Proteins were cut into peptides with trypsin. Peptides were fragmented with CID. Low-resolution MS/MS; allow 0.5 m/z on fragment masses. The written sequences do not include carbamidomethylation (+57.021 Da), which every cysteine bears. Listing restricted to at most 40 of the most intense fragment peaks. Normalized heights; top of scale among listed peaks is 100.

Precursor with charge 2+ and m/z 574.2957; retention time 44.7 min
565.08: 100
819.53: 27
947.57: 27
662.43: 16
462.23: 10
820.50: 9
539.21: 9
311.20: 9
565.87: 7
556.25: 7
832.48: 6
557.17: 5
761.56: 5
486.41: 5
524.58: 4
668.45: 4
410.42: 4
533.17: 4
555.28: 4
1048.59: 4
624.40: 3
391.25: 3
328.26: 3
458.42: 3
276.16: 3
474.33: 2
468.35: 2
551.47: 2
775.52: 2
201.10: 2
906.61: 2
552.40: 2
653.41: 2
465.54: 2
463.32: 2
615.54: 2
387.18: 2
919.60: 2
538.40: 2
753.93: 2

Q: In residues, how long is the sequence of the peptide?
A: Residues: 11.

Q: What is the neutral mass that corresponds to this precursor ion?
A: In daltons, 1146.577, from (m/z − 1.00728) × 2.

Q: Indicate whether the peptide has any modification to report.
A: No reportable modification.

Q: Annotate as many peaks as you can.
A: 276.16 y2 +EK | 662.43 y6 | 775.52 y7 +I | 832.48 y8 +G | 947.57 y9 +D | 474.33 y9^2 | 1048.59 y10 +T | 201.10 b2 +VT | 486.41 b5 +DGI | 468.35 b5-H2O | 458.42 a5 | 565.08 prec-H2O^2

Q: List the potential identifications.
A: VTDGIESGLEK
Confidence: 0.99

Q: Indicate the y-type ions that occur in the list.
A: y2, y6, y7, y8, y9 and y10.